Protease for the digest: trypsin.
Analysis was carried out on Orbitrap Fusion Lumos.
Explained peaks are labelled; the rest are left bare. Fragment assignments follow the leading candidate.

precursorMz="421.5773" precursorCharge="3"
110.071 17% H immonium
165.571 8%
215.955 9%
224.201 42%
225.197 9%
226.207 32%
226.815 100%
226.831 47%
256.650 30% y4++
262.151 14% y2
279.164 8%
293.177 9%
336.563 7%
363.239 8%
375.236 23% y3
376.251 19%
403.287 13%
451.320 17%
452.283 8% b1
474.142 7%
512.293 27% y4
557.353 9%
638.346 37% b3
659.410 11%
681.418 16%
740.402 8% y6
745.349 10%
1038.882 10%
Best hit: (+304.21)-FADIHLSR - high, 99%
Modified residues: a TMTpro tag on the N-terminus | Chemical formula: C51[13C]7H92N14[15N]2O15 | Theoretical neutral mass: 1261.7104 Da | Mass error: -0.2 ppm | Order not fixed by the main ion series: S7-R8